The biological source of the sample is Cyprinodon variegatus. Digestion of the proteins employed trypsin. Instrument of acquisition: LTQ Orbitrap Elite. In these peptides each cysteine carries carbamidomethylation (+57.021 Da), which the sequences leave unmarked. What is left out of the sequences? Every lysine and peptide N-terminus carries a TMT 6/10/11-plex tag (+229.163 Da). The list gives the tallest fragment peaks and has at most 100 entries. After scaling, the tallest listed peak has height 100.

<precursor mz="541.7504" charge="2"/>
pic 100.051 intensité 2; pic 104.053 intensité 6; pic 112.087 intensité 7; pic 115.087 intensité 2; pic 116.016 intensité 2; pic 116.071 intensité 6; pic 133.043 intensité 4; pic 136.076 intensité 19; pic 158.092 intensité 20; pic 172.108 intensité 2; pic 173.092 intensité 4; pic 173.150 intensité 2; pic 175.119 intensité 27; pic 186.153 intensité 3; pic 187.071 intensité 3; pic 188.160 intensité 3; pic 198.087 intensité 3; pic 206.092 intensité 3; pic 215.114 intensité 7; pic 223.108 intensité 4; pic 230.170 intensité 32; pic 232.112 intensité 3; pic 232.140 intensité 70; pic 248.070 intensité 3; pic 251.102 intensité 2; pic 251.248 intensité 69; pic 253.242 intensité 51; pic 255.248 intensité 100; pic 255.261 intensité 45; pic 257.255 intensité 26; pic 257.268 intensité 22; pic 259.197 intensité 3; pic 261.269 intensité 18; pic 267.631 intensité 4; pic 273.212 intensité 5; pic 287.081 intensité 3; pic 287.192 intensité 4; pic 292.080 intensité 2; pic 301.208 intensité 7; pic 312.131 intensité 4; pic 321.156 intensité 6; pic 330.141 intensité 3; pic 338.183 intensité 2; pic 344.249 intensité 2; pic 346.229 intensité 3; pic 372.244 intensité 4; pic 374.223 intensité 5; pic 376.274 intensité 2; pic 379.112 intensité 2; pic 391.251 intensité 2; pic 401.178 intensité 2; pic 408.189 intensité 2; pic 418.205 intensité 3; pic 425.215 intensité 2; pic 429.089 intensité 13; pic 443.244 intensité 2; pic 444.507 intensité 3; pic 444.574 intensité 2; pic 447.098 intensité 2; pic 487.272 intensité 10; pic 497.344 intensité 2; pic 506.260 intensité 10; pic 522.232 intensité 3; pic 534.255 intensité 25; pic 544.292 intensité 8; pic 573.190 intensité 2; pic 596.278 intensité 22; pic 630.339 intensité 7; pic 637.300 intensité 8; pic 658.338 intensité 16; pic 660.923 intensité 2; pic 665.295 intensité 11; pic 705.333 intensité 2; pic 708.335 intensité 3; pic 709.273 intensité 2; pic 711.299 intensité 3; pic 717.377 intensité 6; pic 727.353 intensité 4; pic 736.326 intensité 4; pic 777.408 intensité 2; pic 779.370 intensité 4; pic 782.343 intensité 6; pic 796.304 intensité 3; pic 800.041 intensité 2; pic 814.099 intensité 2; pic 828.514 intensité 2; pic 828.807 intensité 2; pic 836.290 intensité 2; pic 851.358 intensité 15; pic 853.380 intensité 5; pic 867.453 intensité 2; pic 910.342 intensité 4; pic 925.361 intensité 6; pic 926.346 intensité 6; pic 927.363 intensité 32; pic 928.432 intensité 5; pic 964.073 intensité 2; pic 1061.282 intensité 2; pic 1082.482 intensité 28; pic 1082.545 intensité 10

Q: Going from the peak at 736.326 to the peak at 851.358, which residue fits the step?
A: Gap: 115.032 | Match: aspartate (D) | Residue mass: 115.027

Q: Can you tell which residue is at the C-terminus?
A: Arginine (R)

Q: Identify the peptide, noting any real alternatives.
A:
1. GSCMADGR	confident

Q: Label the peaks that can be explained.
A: 232.140 is y2; 230.170 is whole tag; 175.119 is y1; 534.255 is b3; 158.092 is y1-NH3; 851.358 is b6; 665.295 is b4; 506.260 is a3; 637.300 is a4; 112.087 is imm. R-NH3; 215.114 is y2-NH3; 104.053 is imm. M; 374.223 is b2; 133.043 is imm. C(cam); 736.326 is b5; 287.192 is b1; 346.229 is a2; 708.335 is a5; 418.205 is y4; 330.141 is y3-NH3; 796.304 is y7; 259.197 is a1; 401.178 is y4-NH3; 379.112 is int SCM; 709.273 is y6

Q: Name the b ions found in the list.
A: b1, b2, b3, b4, b5 and b6.

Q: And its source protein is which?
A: Beta-2-glycoprotein 1 (A0A3Q2GH36), residues 186 to 193 (shared; other genes: 1).

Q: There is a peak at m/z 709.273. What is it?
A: The peak at m/z 709.273 comes from y6, that is, the last 6 residues (CMADGR), charge 1+.